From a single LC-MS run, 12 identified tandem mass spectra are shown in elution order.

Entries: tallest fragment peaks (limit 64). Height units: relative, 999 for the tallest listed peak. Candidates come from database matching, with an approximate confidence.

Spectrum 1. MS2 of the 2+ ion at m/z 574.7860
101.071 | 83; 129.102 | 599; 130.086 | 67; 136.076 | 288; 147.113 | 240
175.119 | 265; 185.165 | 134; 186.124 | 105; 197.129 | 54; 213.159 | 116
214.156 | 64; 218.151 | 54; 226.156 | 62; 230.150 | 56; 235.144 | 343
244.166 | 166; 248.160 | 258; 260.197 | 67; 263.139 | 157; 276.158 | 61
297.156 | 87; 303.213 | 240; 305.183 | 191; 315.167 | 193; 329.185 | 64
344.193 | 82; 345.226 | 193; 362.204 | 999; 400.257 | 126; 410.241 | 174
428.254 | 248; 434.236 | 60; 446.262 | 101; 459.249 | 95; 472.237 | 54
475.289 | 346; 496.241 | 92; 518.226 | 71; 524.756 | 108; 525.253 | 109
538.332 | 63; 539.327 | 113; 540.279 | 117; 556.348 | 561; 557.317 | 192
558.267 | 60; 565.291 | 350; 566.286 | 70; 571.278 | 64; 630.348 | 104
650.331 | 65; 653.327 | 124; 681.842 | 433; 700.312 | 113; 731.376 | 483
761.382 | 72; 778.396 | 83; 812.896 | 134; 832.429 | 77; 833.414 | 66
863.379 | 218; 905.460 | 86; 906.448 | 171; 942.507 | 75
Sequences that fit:
* TSQANNVTTGR, probable, 90%
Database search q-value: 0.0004
Organism: Cellulophaga lytica
Assigned peaks: y1 (175.119) | y6-H2O++ (315.167) | imm(Q) (101.071) | y8 (832.429) | y7 (761.382) | y4 (434.236) | y9-NH3++ (472.237)

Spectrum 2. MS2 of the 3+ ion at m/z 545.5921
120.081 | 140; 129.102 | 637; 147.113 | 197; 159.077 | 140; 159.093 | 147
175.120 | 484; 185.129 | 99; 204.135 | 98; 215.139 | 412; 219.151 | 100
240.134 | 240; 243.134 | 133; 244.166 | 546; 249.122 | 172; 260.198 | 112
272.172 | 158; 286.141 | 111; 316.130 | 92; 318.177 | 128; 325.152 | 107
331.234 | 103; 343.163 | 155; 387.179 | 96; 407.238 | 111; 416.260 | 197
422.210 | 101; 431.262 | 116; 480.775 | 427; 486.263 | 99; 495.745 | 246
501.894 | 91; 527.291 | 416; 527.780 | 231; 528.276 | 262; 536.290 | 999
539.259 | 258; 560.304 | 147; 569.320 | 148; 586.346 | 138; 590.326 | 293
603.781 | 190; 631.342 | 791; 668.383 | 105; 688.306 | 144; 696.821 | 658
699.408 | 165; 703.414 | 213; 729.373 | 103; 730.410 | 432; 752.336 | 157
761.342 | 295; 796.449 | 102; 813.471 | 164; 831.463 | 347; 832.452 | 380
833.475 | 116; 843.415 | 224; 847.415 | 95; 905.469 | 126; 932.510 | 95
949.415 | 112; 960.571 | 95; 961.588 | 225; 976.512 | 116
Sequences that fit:
* LEWEKENDC[+71.0371]NKR, probable, 90%
Organism: Cellulophaga lytica
Assigned peaks: y10++ (696.821) | y1 (175.120) | a2 (215.139) | y11++ (761.342) | y8++ (539.259) | y9++ (603.781) | y11-H2O++ (752.336) | imm(W) (159.093) | y10-NH3++ (688.306) | b2 (243.134) | y7 (949.415)
Probable co-eluting peptide: TGTTVAEINGK (2+), giving y1 (147.113) | b2 (159.077) | y2 (204.135) | y3 (318.177) | y4 (431.262) | y5 (560.304) | y6 (631.342) | y7 (730.410) | y8 (831.463) | y9 (932.510)

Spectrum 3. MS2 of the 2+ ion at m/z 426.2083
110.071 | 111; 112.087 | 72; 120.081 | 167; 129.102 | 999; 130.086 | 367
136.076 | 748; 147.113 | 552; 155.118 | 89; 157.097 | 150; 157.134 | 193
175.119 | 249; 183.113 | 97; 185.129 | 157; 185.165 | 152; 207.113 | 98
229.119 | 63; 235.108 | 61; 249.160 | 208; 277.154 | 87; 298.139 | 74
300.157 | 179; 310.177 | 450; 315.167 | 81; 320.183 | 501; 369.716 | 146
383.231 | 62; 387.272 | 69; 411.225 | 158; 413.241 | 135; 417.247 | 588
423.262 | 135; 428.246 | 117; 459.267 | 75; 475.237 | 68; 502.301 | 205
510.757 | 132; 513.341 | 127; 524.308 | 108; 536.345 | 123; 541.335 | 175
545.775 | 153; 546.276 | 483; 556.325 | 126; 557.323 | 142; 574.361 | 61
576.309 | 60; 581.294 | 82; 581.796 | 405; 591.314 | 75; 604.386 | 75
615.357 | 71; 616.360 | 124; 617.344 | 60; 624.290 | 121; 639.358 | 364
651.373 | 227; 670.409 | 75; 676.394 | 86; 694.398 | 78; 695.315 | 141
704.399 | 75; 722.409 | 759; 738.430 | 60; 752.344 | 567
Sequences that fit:
* VGASMGMAK, probable, 90%
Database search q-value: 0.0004
Organism: Cellulophaga lytica
Assigned peaks: a2 (129.102) | y8 (752.344) | y1 (147.113) | y1-NH3 (130.086) | b2 (157.097) | y7 (695.315) | y6 (624.290) | b4 (315.167)
Probable co-eluting peptide: KADILYK (2+), giving y2 (310.177) | y3 (423.262) | y4 (536.345) | b5 (541.335) | y5 (651.373) | b6 (704.399) | y6 (722.409)

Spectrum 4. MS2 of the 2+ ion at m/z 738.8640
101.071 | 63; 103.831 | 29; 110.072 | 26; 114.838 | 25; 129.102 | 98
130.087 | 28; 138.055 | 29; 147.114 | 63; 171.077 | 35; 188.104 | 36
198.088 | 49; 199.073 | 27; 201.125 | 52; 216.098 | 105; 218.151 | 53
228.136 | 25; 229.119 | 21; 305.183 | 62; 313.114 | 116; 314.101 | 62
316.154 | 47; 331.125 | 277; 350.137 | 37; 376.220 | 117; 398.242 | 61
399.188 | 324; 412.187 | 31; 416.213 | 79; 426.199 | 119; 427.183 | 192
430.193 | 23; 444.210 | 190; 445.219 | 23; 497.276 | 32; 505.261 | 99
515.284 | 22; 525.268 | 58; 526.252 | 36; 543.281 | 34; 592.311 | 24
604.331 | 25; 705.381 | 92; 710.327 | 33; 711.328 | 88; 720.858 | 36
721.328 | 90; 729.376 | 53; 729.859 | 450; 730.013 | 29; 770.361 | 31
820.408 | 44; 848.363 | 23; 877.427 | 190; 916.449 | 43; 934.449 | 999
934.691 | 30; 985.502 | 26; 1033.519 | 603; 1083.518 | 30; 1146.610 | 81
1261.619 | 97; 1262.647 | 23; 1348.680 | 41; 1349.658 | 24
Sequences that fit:
* QSDIVGGDTVEASAK, secure, 99%
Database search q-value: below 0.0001
Organism: Cellulophaga lytica
Assigned peaks: y10 (934.449) | y11 (1033.519) | p-H2O++ (729.859) | b3 (331.125) | b4-NH3 (427.183) | y9 (877.427) | b4 (444.210) | b4-H2O (426.199) | y4 (376.220) | b3-H2O (313.114) | b2 (216.098) | y5 (505.261) | y1-H2O (129.102) | y13 (1261.619) | y7 (705.381) | y12 (1146.610) | a4 (416.213) | y1 (147.114) | a1 (101.071) | b3-NH3 (314.101) | y3 (305.183) | b5-H2O (525.268) | y2 (218.151) | y2-NH3 (201.125) | b2-H2O (198.088) | SDI internal (316.154) | y8 (820.408) | y10-H2O (916.449) | b5-NH3 (526.252) | a2 (188.104) | b5 (543.281) | y1-NH3 (130.087) | b2-NH3 (199.073) | y6 (604.331) | a5 (515.284) | DI internal (229.119)

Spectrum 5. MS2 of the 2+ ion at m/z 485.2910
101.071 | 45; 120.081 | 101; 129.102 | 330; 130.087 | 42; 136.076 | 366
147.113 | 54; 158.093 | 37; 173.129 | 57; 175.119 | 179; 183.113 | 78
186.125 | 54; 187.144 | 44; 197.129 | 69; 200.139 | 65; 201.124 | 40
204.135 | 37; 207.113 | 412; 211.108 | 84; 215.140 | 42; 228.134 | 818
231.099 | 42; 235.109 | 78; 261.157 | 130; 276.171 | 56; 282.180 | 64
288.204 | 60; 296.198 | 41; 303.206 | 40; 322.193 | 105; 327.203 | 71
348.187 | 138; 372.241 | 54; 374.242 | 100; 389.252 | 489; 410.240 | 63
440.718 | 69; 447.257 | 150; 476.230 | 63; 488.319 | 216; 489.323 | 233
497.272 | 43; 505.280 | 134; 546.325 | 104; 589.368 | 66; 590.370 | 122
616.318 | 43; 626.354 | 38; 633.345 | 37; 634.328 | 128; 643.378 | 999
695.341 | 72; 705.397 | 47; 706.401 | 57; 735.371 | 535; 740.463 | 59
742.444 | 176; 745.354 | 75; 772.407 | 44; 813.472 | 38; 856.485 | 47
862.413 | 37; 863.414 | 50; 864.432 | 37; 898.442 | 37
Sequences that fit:
* LNVPVVNSK, secure, 98%
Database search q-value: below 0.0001
Organism: Cellulophaga lytica
Assigned peaks: y6 (643.378) | b2 (228.134) | y1-H2O (129.102) | y7 (742.444) | y4 (447.257) | y3 (348.187) | y6++ (322.193) | y5 (546.325) | b2-NH3 (211.108) | b3 (327.203) | a2 (200.139) | NVPV internal (410.240) | y1 (147.113) | y8 (856.485) | PVVNS internal (497.272) | y1-NH3 (130.087) | VPV internal (296.198) | y6-NH3 (626.354)
Probable co-eluting peptide: AYTEMLGGK (2+), giving y2 (204.135) | b2 (235.109) | y3 (261.157) | y4 (374.242) | y5 (505.280) | y6 (634.328) | y7 (735.371)

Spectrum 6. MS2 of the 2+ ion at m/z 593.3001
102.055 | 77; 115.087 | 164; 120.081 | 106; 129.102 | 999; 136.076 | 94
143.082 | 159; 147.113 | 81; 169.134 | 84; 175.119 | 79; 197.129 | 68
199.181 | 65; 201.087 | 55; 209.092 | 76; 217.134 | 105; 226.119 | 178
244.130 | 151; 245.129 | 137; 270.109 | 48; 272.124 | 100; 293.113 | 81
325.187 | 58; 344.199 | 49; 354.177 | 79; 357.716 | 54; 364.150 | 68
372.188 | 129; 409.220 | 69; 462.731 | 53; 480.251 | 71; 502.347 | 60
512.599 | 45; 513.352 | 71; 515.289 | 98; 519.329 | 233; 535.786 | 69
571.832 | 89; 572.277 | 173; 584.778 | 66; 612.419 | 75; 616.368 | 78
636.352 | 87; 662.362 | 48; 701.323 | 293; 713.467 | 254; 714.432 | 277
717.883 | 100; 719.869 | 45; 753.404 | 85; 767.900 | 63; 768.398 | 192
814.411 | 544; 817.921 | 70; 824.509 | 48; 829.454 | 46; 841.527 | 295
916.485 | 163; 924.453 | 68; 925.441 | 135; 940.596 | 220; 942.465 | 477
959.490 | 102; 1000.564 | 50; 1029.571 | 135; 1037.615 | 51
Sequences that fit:
* DKQLEYSFR, secure, 99%
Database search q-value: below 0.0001
Organism: Cellulophaga lytica
Assigned peaks: y6 (814.411) | y7 (942.465) | y5 (701.323) | b2-H2O (226.119) | b2 (244.130) | y7-NH3 (925.441) | b3 (372.188) | imm(F) (120.081) | imm(Y) (136.076) | b3-H2O (354.177) | y1 (175.119) | imm(E) (102.055) | y8++ (535.786) | y3 (409.220) | y7-H2O (924.453) | y7-H2O++ (462.731)
Probable co-eluting peptide: FPVQTVIRPK (2+), giving y1 (147.113) | b2 (245.129) | b3 (344.199) | y4 (513.352) | y5 (612.419) | y6 (713.467) | y7 (841.527) | y8 (940.596)

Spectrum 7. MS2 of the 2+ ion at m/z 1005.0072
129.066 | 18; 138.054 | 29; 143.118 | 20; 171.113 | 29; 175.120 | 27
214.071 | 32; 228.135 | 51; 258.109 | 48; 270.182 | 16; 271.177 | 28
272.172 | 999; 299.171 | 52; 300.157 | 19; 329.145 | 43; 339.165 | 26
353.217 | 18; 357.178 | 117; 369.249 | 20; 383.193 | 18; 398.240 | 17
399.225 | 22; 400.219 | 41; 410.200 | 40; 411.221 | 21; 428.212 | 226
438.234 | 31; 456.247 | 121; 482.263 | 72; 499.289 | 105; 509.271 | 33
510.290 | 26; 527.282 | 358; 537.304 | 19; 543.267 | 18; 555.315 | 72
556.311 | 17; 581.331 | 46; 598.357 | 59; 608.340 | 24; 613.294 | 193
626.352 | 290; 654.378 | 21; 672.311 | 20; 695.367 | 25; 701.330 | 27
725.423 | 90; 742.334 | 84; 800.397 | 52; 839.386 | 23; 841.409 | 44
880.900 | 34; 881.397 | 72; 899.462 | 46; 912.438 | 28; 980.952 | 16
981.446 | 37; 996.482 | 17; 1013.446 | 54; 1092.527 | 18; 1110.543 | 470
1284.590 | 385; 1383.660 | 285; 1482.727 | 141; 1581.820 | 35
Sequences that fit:
* AVGAEVVVC[+71.0371]PTAVEPEDPR, probable, 90%
Organism: Cellulophaga lytica
Assigned peaks: y2 (272.172) | y10 (1110.543) | y11 (1284.590) | b6 (527.282) | b7 (626.352) | y12 (1383.660) | b5 (428.212) | y5 (613.294) | y13 (1482.727) | VGAE internal (357.178) | a6 (499.289) | b8 (725.423) | y6 (742.334) | a7 (598.357) | b4 (299.171) | b3 (228.135) | GAE internal (258.109) | b9 (899.462) | y7 (841.409) | a5 (400.219) | b5-H2O (410.200) | b6-H2O (509.271) | b2 (171.113) | y8 (912.438) | a4 (271.177) | y1 (175.120) | b7-H2O (608.340) | AEVV internal (399.225) | a2 (143.118) | AEV internal (300.157) | GA internal (129.066) | y10-H2O (1092.527) | p-NH3++ (996.482)

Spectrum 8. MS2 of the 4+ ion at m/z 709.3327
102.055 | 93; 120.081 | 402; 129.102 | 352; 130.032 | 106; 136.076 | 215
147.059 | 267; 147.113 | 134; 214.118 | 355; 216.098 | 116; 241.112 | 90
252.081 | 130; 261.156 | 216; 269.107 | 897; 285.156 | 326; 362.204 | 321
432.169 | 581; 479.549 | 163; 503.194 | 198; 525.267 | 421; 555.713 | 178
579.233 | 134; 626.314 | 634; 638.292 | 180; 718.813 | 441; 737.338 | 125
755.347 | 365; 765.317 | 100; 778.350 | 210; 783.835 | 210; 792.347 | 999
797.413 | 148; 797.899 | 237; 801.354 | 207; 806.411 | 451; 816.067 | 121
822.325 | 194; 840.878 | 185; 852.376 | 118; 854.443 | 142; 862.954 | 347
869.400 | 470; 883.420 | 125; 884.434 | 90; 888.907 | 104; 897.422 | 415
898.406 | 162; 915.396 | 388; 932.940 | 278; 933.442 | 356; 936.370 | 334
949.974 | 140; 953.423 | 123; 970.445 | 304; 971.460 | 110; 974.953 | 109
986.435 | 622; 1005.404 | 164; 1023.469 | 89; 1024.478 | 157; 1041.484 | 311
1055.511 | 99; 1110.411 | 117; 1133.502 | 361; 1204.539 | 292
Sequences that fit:
* MHYFEGGNC[+71.0371]IGRFPIATNETYTNK, probable, 90%
Organism: Cellulophaga lytica
Assigned peaks: b13++ (792.347) | b2 (269.107) | y5 (626.314) | b3 (432.169) | y7 (869.400) | y14++ (806.411) | b12++ (718.813) | y4 (525.267) | b15++ (897.422) | imm(F) (120.081) | b16++ isotope (933.442) | y1-H2O (129.102) | y15++ (862.954) | b8 (936.370) | y3 (362.204) | y9 (1041.484) | y8 (970.445) | b16++ (932.940) | y14-NH3++ (797.899) | y2 (261.156) | imm(Y) (136.076) | b13-NH3++ (783.835) | b7 (822.325) | b14++ (840.878) | b9++ (555.713) | b12+++ (479.549) | y14-H2O++ (797.413) | y15-NH3++ (854.443) | y16++ (949.974) | b4 (579.233) | y1 (147.113) | y6-H2O (737.338) | y8-NH3 (953.423) | y7-NH3 (852.376) | b9 (1110.411) | TN internal (216.098) | b17-NH3++ (974.953) | b15-NH3++ (888.907) | y19-NH3++ (1055.511) | imm(E) (102.055) | a2 (241.112) | y9-H2O (1023.469)
Probable co-eluting peptide: VNAFANYNFSDR (2+), giving b2 (214.118) | b3 (285.156) | y5 (638.292) | y6 (801.354) | y7 (915.396) | y8 (986.435) | y9 (1133.502) | y10 (1204.539)

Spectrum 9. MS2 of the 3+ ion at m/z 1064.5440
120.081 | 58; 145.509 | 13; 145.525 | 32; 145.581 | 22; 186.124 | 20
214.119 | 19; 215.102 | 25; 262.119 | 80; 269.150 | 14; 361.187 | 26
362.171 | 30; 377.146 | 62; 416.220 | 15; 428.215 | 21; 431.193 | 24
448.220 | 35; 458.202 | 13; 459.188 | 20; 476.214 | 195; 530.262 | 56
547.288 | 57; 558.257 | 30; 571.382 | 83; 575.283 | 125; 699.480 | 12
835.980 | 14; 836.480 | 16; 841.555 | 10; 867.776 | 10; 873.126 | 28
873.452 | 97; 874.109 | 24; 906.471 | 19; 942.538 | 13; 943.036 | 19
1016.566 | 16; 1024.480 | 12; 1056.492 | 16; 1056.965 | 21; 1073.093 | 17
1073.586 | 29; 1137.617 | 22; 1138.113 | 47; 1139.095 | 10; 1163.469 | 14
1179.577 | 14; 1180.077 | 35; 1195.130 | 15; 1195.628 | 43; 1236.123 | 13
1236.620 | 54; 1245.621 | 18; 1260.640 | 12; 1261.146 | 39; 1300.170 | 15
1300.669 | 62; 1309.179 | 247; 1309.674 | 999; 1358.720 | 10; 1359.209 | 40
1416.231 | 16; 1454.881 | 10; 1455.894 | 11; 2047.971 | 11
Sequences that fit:
* VDFNVPMDENFNVTDTNRIEAAKPTIIK, secure, 99%
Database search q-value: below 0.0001
Organism: Cellulophaga lytica
Assigned peaks: y23++ (1309.179) | b4 (476.214) | b5 (575.283) | y5 (571.382) | y23-NH3++ (1300.669) | DFN internal (377.146) | imm(F) (120.081) | a5 (547.288) | y20++ isotope (1138.113) | a4 (448.220) | b5-NH3 (558.257) | b3 (362.171) | y19++ isotope (1073.586) | FNV internal (361.187) | b2 (215.102) | y20++ (1137.617) | b4-NH3 (459.188) | y17++ isotope (943.036) | y19++ (1073.093) | y15++ isotope (836.480) | y23-H2O++ (1300.170) | y21++ (1195.130) | y15++ (835.980) | b4-H2O (458.202) | y17++ (942.538) | y6 (699.480) | y22++ (1260.640) | y13 isotope (1455.894) | y8 (841.555) | y24++ (1358.720) | y13 (1454.881)

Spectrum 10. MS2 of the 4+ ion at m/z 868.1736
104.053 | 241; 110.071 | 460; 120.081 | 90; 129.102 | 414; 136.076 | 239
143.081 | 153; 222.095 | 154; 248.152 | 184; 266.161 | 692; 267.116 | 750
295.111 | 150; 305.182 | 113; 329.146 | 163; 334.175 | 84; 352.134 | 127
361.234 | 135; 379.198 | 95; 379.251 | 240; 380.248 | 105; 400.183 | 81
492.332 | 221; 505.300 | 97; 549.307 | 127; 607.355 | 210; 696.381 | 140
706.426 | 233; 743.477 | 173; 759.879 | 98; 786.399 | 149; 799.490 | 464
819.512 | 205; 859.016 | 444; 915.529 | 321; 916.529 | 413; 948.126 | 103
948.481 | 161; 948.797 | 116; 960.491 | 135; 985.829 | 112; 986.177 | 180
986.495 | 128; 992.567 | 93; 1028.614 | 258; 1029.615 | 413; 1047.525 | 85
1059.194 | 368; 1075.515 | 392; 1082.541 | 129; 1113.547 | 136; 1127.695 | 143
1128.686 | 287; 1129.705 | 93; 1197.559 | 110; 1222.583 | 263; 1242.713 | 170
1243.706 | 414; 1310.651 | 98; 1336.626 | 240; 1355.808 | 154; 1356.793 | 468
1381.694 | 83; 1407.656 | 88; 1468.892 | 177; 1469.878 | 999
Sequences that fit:
* MYGYLYQNTDKNFTVLHALDGYDEISLTGK, probable, 90%
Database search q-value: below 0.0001
Organism: Cellulophaga lytica
Assigned peaks: a2 (267.116) | imm(H) (110.071) | y1-H2O (129.102) | y28+++ (1059.194) | imm(M) (104.053) | imm(Y) (136.076) | b2 (295.111) | y29+++ (1113.547) | y10 (1082.541) | b3 (352.134) | y3 (305.182) | y26+++ (985.829) | y11 (1197.559) | y12 (1310.651) | y14++ (759.879) | y5 (505.300) | imm(F) (120.081) | GYL internal (334.175) | y13 (1381.694)
Probable co-eluting peptide: AAADANFDTYFGLMTK (2+), giving b2 (143.081) | b4 (329.146) | b5 (400.183) | y5 (549.307) | y6 (696.381) | y8 (960.491) | y9 (1075.515) | y10 (1222.583) | y11 (1336.626) | y12 (1407.656)

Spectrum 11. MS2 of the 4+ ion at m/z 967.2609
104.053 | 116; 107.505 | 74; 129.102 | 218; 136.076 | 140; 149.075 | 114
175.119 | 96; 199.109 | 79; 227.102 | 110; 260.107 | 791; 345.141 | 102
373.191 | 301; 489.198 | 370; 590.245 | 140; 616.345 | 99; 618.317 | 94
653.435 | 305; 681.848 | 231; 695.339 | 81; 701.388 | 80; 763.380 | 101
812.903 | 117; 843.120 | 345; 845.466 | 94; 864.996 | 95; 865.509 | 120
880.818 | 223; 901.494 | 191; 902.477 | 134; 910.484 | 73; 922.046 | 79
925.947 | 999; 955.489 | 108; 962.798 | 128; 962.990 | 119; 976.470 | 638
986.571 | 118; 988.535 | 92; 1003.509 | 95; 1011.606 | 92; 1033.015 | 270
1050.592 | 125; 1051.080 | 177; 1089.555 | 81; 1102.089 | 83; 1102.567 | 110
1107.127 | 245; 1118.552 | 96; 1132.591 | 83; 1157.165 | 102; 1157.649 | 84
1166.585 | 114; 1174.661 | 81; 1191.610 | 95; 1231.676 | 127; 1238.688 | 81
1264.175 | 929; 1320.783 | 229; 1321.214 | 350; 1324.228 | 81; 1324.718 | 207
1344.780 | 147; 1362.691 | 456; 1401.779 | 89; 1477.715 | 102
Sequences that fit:
* KLGIQLPFNYGISEQLITPEFDPVYDDLKLEDR, probable, 90%
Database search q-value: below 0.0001
Organism: Cellulophaga lytica
Assigned peaks: y15++ (925.947) | y16++ (976.470) | y11 (1362.691) | PEFD internal (489.198) | b6 (653.435) | y17++ (1033.015) | y11++ (681.848) | b16++ (901.494) | b12 (1344.780) | PVYDD internal (590.245) | imm(Y) (136.076) | b11 (1231.676) | p-NH3++++ (962.990) | y13++ (812.903) | y9 (1166.585) | y12 (1477.715) | SEQ internal (345.141) | b11++ (616.345) | y1 (175.119) | y8 (1003.509) | b9 (1011.606) | b10-NH3 (1157.649) | b10 (1174.661) | y18++ (1089.555)

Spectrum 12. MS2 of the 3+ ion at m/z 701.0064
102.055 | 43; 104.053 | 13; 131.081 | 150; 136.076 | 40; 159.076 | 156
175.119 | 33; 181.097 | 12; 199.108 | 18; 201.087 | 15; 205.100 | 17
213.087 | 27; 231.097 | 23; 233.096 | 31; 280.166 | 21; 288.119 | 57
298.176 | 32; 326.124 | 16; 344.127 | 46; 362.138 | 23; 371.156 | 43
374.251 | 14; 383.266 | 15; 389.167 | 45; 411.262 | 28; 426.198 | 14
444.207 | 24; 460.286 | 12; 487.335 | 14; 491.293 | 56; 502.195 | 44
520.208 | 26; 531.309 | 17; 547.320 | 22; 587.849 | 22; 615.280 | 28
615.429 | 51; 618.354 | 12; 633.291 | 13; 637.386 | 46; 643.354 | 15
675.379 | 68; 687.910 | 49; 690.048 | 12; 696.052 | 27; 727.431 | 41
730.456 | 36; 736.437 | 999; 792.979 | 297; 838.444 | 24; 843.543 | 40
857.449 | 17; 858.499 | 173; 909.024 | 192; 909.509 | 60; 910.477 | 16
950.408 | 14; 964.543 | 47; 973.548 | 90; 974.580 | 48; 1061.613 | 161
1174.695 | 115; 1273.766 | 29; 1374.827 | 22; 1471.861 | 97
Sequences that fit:
* FGEMEVWALEAYGASATLR, probable, 90%
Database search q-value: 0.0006
Organism: Cellulophaga lytica
Assigned peaks: y7 (675.379) | imm(E) (102.055) | imm(Y) (136.076) | y1 (175.119) | y8 (838.444) | y5 (547.320) | b2 (205.100) | b8 (950.408) | imm(M) (104.053) | y4 (460.286) | y6 (618.354)

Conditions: The study covers Cellulophaga lytica and Pseudosulfitobacter pseudonitzschiae. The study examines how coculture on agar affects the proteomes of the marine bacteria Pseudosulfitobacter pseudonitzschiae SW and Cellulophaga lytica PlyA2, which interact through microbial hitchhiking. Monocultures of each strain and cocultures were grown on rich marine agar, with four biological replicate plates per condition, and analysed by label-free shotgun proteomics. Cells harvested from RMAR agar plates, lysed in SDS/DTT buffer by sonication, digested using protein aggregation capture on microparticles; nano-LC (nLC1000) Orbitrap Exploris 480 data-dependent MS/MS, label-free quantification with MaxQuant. Protein digestion was performed with trypsin. Fragmentation was carried out by HCD, with Orbitrap Exploris 480 as the instrument.